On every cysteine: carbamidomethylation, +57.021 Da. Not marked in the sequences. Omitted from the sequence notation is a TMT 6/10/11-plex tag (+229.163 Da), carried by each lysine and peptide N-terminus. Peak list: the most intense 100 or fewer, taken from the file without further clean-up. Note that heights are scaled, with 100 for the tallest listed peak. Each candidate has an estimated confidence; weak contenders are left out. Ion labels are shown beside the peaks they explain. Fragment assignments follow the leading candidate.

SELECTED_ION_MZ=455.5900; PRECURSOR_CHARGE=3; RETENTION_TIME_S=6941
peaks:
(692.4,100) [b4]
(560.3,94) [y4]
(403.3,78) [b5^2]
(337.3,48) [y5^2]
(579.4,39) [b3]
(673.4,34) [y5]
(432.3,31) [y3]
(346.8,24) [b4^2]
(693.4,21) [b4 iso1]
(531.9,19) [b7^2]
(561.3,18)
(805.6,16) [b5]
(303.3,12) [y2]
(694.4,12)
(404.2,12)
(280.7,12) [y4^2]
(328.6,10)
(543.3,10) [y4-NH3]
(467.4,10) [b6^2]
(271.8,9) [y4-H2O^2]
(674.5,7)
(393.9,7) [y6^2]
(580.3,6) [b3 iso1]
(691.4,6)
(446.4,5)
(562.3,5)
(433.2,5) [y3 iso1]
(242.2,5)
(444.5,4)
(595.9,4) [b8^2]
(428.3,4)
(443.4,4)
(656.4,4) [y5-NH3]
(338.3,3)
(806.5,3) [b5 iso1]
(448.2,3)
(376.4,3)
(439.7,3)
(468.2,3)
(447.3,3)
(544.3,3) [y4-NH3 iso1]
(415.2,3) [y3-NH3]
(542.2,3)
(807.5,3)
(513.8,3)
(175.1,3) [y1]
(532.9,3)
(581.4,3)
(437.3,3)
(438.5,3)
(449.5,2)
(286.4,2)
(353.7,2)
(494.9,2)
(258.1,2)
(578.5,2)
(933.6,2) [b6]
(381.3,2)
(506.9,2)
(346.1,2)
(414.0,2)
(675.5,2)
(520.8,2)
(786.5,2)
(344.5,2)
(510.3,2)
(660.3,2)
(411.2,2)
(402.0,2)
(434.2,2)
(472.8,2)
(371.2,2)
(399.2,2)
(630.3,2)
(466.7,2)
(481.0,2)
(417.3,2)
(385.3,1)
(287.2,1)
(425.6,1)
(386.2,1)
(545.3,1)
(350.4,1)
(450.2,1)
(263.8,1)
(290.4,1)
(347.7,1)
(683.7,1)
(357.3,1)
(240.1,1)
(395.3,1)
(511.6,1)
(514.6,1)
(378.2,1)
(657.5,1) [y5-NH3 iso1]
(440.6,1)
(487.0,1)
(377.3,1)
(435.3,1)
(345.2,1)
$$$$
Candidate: AFMIIQEQR
Probability: 99%
PTMs: only the fixed ones
Molecular formula: C58[13C]4H102N15[15N]O16S
Mass error: -0.2 ppm
Bonds covered: 6 of 8
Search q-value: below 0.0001
Species: Homo sapiens
Measured neutral mass: 1363.748 Da
Order not fixed by the main ion series: A1-M3

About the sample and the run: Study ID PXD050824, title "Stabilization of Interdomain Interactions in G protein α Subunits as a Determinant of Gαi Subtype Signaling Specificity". This sample is of Homo sapiens origin. The peptides come from proteins digested with trypsin. Note that the data were acquired on Orbitrap Fusion with CID fragmentation. Low-resolution MS/MS; allow 0.5 m/z on fragment masses.